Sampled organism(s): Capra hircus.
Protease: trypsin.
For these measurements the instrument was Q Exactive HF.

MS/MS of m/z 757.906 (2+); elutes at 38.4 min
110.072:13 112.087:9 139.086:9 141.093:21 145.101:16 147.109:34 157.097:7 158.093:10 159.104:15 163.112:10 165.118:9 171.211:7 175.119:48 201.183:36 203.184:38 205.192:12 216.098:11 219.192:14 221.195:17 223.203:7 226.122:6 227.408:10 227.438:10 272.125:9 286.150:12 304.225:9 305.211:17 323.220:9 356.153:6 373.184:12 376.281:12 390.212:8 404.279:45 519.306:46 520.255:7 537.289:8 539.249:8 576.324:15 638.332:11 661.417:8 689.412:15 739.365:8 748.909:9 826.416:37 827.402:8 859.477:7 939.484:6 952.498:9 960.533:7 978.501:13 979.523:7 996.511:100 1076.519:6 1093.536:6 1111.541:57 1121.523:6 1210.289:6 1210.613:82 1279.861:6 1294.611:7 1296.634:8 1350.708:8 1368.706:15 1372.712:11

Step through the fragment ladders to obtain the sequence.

Neutral precursor mass: 1513.797 Da, from m/z 757.906 at charge 2+.

y series read C-terminus first; origin at water plus a proton (19.018):
y1 175.119: +156.101 = R
y3 390.212: +215.093 = tentatively N + T, or Q + S, order unknown
y5 638.332: +248.120 = tentatively F + T, order unknown
y6 739.365: +101.033 = T
y7 826.416: +87.051 = S
y8 939.484: +113.068 = L/I
y9 996.511: +57.027 = G
y10 1111.541: +115.030 = D
MH+ - last y ion: 403.26 = V with the terminal +304.21

b ladder as read from the N-terminus, with a proton (1.007) as the base:
b1 404.279: +403.272 = V with the terminal +304.21
b2 519.306: +115.027 = D
b3 576.324: +57.018 = G
b4 689.412: +113.088 = L/I

Together the steps give (+304.21)-VDGLST[gap 248.120][gap 215.093]R, with each open stretch written as its mass. L = Leu or Ile.

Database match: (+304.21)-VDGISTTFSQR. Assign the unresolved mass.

248.120 = TF (calculated 248.116)
215.093 = SQ (calculated 215.091)
Whole peptide: calculated 1513.804 Da, measured 1513.797.

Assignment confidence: very high
Peak assignments:
| m/z | ion |
|---|---|
| 996.51 | y9 |
| 1111.54 | y10 |
| 175.12 | y1 |
| 519.31 | b2 |
| 404.28 | b1 |
| 826.42 | y7 |
| 305.21 | intact tag |
| 576.32 | b3 |
| 689.41 | b4 |
| 978.50 | y9-H2O |
| 286.15 | y2-NH3 |
| 373.18 | y3-NH3 |
| 376.28 | a1 |
| 216.10 | internal SQ |
| 638.33 | y5 |
| 158.09 | y1-NH3 |
| 112.09 | Imm-R-NH3 |
| 748.91 | precursor-H2O++ |
| 390.21 | y3 |
| 739.37 | y6 |
| 661.42 | a4 |
| 960.53 | b7-H2O |
| 520.26 | y4-NH3 |
| 859.48 | b6-H2O |
| 939.48 | y8 |
| 1093.54 | y10-H2O |